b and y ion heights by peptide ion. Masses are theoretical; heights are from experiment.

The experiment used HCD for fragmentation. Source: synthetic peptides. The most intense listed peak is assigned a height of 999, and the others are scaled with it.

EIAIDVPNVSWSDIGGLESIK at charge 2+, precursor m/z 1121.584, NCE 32
- 147.113(59) (y1)
- 243.134(307) (b2)
- 260.197(32) (y2)
- 314.171(493) (b3)
- 347.229(116) (y3)
- 427.255(78) (b4)
- 476.271(79) (y4)
- 542.282(300) (b5)
- 589.356(43) (y5)
- 641.350(121) (b6)
- 646.377(94) (y6)
- 703.398(377) (y7)
- 801.412(151) (y15++)
- 816.483(273) (y8)
- 850.946(48) (y16++)
- 852.446(27) (b8)
- 931.509(124) (y9)
- 1018.542(254) (y10)
- 1204.621(160) (y11)
- 1291.653(349) (y12)
- 1390.721(73) (y13)
- 1504.764(44) (y14)
- 1601.817(999) (y15)
- 1700.885(54) (y16)
- 1815.912(95) (y17)

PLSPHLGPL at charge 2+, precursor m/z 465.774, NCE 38
- 132.102(250) (y1)
- 211.144(325) (b2)
- 229.155(999) (y2)
- 266.648(196) (b5++)
- 286.176(261) (y3)
- 298.176(219) (b3)
- 323.190(33) (b6++)
- 351.700(59) (b7++)
- 395.229(53) (b4)
- 399.260(90) (y4)
- 532.288(209) (b5)
- 536.319(408) (y5)
- 633.372(272) (y6)
- 645.372(16) (b6)
- 702.393(69) (b7)
- 720.404(119) (y7)
- 833.488(71) (y8)

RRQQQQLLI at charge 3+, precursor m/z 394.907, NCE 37
- 132.102(310) (y1)
- 221.138(24) (b3++)
- 245.186(25) (y2)
- 285.167(163) (b4++)
- 349.196(440) (b5++)
- 413.226(999) (b6++)
- 441.268(46) (b3)
- 469.768(71) (b7++)
- 569.327(31) (b4)
- 697.385(48) (b5)
- 825.444(51) (b6)
- 938.528(23) (b7)

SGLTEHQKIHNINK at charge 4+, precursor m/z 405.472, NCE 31
- 131.081(13) (y2++)
- 145.061(498) (b2)
- 147.113(450) (y1)
- 258.145(48) (b3)
- 261.156(507) (y2)
- 313.174(310) (y5++)
- 359.193(46) (b4)
- 369.716(79) (y6++)
- 374.240(143) (y3)
- 377.884(348) (y9+++)
- 420.898(107) (y10+++)
- 433.764(92) (y7++)
- 441.227(17) (b8++)
- 454.581(999) (y11+++)
- 488.283(411) (y4)
- 492.276(500) (y12+++)
- 497.793(123) (y8++)
- 511.283(515) (y13+++)
- 566.323(928) (y9++)
- 623.320(49) (b11++)
- 625.342(480) (y5)
- 630.844(310) (y10++)
- 679.862(16) (b12++)
- 681.368(864) (y11++)
- 738.426(180) (y6)
- 866.521(157) (y7)
- 994.579(89) (y8)
- 1131.638(17) (y9)

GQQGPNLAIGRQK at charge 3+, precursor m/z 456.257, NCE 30
- 147.113(326) (y1)
- 186.087(702) (b2)
- 301.193(70) (y5++)
- 314.146(48) (b3)
- 336.711(140) (y6++)
- 488.294(579) (y4)
- 498.801(395) (y9++)
- 527.312(999) (y10++)
- 591.341(364) (y11++)
- 601.378(801) (y5)
- 672.415(970) (y6)
- 785.499(270) (y7)
- 899.542(166) (y8)
- 996.595(76) (y9)

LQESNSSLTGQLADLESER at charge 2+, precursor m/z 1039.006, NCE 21
- 175.119(280) (y1)
- 242.150(390) (b2)
- 304.162(136) (y2)
- 371.193(339) (b3)
- 391.194(710) (y3)
- 458.225(104) (b4)
- 520.236(384) (y4)
- 572.267(191) (b5)
- 633.320(420) (y5)
- 659.299(224) (b6)
- 748.347(541) (y6)
- 819.384(726) (y7)
- 859.416(294) (b8)
- 918.435(327) (y17++)
- 932.468(595) (y8)
- 960.463(370) (b9)
- 1017.485(215) (b10)
- 1060.527(181) (y9)
- 1117.548(999) (y10)
- 1145.543(249) (b11)
- 1218.596(674) (y11)
- 1258.627(260) (b12)
- 1329.664(170) (b13)
- 1331.680(302) (y12)
- 1418.712(291) (y13)
- 1444.691(163) (b14)
- 1505.744(137) (y14)
- 1619.787(125) (y15)
- 1706.819(178) (y16)

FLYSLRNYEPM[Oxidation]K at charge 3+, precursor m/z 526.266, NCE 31
- 147.113(68) (y1)
- 261.160(161) (b2)
- 294.148(30) (y2)
- 391.201(296) (y3)
- 424.223(7) (b3)
- 477.229(15) (y7++)
- 533.771(32) (y8++)
- 577.287(172) (y9++)
- 658.819(999) (y10++)
- 715.361(217) (y11++)
- 953.451(9) (y7)
- 1066.535(4) (y8)
- 1153.567(9) (y9)

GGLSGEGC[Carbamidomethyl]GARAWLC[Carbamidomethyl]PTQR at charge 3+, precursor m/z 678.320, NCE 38
- 175.119(999) (y1)
- 228.134(312) (b3)
- 315.166(86) (b4)
- 501.278(322) (y4)
- 658.338(139) (y11++)
- 661.309(180) (y5)
- 766.864(294) (y13++)
- 774.393(198) (y6)
- 831.385(147) (y14++)
- 859.896(110) (y15++)
- 903.412(406) (y16++)
- 960.472(149) (y7)
- 1031.509(160) (y8)